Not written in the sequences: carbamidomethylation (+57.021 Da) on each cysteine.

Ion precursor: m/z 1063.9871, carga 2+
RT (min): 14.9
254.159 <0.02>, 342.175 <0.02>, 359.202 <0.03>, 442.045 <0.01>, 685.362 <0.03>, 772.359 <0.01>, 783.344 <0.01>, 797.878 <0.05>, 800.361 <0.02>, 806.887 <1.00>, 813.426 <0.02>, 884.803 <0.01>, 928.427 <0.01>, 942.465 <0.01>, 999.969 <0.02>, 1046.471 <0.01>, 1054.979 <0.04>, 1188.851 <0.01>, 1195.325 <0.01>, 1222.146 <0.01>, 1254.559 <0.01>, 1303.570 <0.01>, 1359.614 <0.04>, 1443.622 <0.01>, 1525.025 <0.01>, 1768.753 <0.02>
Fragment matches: {"359.202": "y3", "685.362": "y7", "813.426": "y8", "942.465": "y9", "1359.614": "y14", "806.887": "y16²⁺", "928.427": "y18²⁺", "1768.753": "b18", "342.175": "y3-NH3", "797.878": "y16-H2O²⁺", "1054.979": "parent-H2O²⁺", "254.159": "int(PR)"}
Interpretation: EAAQDPRGSGSEEQPSAAPSR (prob. 90%)
PTMs: none | Precursor mass error: -1.3 ppm | Explained intensity: 89% | Bond coverage: 7 of 20 | Order taken from the database: E1-A3, Q4-D5, P6-R7, G8-E12, P15-A18, P19-R21

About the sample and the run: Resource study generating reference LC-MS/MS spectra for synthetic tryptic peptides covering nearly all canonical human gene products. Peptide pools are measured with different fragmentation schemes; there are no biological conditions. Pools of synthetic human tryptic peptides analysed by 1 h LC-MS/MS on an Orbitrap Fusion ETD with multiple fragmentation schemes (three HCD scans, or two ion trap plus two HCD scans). Sample conditions: run type: standard. The method of fragmentation was HCD. No biological sample was used; the peptides were synthesised.